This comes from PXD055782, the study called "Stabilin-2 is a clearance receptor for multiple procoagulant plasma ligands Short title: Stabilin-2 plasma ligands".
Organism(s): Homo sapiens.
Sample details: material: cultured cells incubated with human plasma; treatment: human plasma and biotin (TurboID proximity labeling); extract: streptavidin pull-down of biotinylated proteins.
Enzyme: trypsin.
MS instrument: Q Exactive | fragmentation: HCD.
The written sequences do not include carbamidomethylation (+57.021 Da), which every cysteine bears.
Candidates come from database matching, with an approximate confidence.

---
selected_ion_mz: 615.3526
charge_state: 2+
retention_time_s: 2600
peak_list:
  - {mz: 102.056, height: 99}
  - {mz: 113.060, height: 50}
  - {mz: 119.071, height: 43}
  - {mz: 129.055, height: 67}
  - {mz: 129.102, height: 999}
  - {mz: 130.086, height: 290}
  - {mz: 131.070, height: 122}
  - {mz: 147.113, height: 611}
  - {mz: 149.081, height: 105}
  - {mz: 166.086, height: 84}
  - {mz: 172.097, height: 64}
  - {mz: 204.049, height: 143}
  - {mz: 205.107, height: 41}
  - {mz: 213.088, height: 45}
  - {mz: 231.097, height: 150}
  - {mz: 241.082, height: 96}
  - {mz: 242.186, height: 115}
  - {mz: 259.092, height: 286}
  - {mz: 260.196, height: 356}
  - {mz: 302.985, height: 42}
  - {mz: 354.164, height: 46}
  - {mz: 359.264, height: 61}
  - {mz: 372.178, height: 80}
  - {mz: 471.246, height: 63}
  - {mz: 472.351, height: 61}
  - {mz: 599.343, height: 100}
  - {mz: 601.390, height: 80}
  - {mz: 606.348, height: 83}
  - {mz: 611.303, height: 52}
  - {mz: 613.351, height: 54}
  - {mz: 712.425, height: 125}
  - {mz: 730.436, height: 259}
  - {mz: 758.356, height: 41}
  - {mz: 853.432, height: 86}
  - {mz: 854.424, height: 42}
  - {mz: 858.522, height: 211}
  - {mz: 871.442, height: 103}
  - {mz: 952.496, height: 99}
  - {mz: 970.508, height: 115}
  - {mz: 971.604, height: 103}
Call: EELKEELVLK (high)
Precursor error: -0.7 ppm; Matched intensity: 83%; Backbone bonds with an ion: 8 of 9; Organism: Homo sapiens; Neutral mass: 1228.691 Da; Order taken from the database: none
Peak annotations:
y1: 147.113
y2: 260.196
y3: 359.264
y4: 472.351
y5: 601.390
y6: 730.436
y7: 858.522
y8: 971.604
b2: 259.092
b3: 372.178
b6: 758.356
b7: 871.442
b8: 970.508
y1-H2O: 129.102
y1-NH3: 130.086
y2-H2O: 242.186
y6-H2O: 712.425
b2-H2O: 241.082
b3-H2O: 354.164
b5-H2O: 611.303
b7-H2O: 853.432
b7-NH3: 854.424
b8-H2O: 952.496
a1: 102.056
a2: 231.097
parent-H2O 2+: 606.348
int(EELV): 471.246